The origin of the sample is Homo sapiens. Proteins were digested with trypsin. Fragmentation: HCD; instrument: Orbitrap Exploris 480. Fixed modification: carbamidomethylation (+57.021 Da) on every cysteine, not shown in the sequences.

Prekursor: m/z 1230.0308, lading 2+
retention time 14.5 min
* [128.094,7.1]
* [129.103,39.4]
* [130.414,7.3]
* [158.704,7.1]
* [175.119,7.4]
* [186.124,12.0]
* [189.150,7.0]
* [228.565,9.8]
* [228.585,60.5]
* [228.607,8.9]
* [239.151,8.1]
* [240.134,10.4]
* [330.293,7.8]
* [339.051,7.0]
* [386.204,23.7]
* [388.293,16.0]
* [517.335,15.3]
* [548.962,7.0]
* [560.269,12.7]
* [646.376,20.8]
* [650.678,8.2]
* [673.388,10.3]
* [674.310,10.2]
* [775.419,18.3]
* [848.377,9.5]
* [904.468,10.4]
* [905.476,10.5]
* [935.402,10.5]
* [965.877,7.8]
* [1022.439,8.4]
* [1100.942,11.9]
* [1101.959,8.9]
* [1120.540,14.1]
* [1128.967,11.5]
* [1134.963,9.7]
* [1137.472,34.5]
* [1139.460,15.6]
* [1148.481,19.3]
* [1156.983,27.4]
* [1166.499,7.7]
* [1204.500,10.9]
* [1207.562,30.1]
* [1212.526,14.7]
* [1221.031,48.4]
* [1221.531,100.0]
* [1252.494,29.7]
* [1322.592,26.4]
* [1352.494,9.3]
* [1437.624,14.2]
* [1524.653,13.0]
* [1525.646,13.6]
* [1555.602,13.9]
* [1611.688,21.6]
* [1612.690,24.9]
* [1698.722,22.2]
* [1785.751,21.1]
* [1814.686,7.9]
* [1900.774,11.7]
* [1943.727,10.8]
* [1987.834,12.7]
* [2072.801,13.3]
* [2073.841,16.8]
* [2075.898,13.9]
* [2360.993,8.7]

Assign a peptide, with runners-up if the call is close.
GKAESSNSSSSDDSSEEEEEKLK
Match probability: 99%
Also possible: none

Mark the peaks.
388.29 = y(3), 517.34 = y(4), 646.38 = y(5), 775.42 = y(6), 904.47 = y(7), 1120.54 = y(9), 1207.56 = y(10), 1322.59 = y(11), 1437.62 = y(12), 1524.65 = y(13), 1611.69 = y(14), 1698.72 = y(15), 1785.75 = y(16), 2073.84 = y(19), 1101.96 = y(20)^2, 186.12 = b(2), 386.20 = b(4), 560.27 = b(6), 674.31 = b(7), 848.38 = b(9), 935.40 = b(10), 1022.44 = b(11), 1137.47 = b(12), 1252.49 = b(13), 1555.60 = b(16), 1156.98 = b(22)^2, 129.10 = y(1)-18, 1128.97 = y(21)-17^2, 239.15 = b(3)-18, 240.13 = b(3)-17, 1148.48 = b(22)-17^2, 1221.03 = parent-18^2, 1221.53 = parent-17^2, 905.48 = y(7) M+1, 1525.65 = y(13) M+1, 1612.69 = y(14) M+1

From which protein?
Nucleolar and coiled-body phosphoprotein 1 (NOLC1, Q14978), residues 512 to 534.

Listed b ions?
b2, b4, b6, b7, b9, b10, b11, b12, b13, b16 and b22.

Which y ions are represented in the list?
y3, y4, y5, y6, y7, y9, y10, y11, y12, y13, y14, y15, y16, y19 and y20.